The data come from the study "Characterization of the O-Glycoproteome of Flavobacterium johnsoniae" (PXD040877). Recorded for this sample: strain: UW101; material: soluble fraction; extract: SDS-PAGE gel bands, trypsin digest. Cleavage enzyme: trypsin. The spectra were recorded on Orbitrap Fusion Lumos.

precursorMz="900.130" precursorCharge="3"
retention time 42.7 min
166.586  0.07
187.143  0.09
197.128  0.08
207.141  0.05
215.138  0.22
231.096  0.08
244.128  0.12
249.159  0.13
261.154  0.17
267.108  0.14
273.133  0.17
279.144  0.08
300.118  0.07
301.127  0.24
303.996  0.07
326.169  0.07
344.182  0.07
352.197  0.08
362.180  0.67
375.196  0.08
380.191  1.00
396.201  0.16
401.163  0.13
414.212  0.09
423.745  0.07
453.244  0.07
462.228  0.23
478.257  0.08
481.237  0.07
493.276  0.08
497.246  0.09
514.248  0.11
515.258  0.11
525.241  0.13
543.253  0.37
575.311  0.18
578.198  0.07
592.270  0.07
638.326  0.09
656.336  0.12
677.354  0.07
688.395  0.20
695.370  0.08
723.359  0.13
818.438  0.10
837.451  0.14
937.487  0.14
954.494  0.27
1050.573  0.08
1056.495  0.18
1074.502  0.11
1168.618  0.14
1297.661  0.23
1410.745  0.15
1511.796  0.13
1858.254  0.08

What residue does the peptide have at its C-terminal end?
Lysine (K)

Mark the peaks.
  261.154 y2 +NK
  375.196 y3 +N
  462.228 y4 +S
  575.311 y5 +L
  688.395 y6 +I
  954.494 y8 +HE
  1168.618 y10 +TL
  1297.661 y11 +E
  1410.745 y12 +L
  1511.796 y13 +T
  380.191 b3 +EIH
  543.253 b4 +Y
  656.336 b5 +I
  1074.502 b9
  244.128 y2-NH3
  362.180 b3-H2O
  525.241 b4-H2O
  638.326 b5-H2O
  1056.495 b9-H2O
  215.138 a2
  352.197 a3
  515.258 a4
  231.096 TE internal
  267.108 HE internal
  273.133 HY-CO internal
  301.127 HY internal
  326.169 ETI-H2O internal
  344.182 ETI internal
  414.212 IHY internal
  481.237 ETLH internal
  493.276 LHEI internal

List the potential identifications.
1. EIHYISTETITLETLHEILSNNK - 99%

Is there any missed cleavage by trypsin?
Zero missed sites.

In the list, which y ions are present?
y2, y3, y4, y5, y6, y8, y10, y11, y12 and y13.

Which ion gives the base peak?
m/z 380.191 = b3; the first 3 residues (EIH), charge 1+.